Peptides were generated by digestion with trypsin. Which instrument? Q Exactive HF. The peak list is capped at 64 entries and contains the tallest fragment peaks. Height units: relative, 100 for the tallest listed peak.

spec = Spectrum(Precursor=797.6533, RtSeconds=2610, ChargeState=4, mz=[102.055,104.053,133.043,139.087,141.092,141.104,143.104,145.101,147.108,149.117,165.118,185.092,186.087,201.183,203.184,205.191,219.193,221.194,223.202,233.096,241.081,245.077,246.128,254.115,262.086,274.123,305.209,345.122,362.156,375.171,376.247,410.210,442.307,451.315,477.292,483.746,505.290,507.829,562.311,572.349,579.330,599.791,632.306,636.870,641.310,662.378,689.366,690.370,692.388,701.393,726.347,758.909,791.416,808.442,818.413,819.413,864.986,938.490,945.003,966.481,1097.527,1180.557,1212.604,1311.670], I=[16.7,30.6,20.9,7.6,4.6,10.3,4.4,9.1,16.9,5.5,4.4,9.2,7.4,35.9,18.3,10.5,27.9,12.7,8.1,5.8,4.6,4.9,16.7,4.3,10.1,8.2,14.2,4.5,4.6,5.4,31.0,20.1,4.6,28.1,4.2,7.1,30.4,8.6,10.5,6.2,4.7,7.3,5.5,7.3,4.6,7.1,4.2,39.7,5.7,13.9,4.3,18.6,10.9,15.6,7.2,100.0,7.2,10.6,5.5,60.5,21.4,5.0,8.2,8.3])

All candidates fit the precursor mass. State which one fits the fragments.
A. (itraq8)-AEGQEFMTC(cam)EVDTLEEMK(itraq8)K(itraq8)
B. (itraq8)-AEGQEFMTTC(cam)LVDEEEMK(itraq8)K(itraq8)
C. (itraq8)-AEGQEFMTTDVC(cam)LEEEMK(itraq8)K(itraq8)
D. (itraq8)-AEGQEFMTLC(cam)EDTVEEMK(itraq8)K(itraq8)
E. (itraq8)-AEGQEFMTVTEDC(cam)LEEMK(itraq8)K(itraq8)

Select B ((itraq8)-AEGQEFMTTC(cam)LVDEEEMK(itraq8)K(itraq8)). Count of matched b and y ions: 12 for A, 17 for B, 14 for C, 13 for D and 12 for E.

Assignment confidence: 0.99
Peaks accounted for:
- b5, 819.413
- b6, 966.481
- b4, 690.370
- b1, 376.247
- imm(M), 104.053
- b2, 505.290
- y1, 451.315
- b7, 1097.527
- imm(C(cam)), 133.043
- y7^2+, 758.909
- imm(E), 102.055
- int(C(cam)L-28), 246.128
- y8^2+, 808.442
- whole tag, 305.209
- y6^2+, 701.393
- a5, 791.416
- a6, 938.490
- b3, 562.311
- int(TC(cam)), 262.086
- y3^2+, 507.829
- int(C(cam)L), 274.123
- int(GQ), 186.087
- y5^2+, 636.870
- y9^2+, 864.986
- a4, 662.378
- y4^2+, 572.349
- int(MT), 233.096
- y6-18^2+, 692.388
- y10^2+, 945.003
- int(TC(cam)L), 375.171
- b8-18, 1180.557
- int(DE), 245.077
- y2^2+, 442.307
- a2, 477.292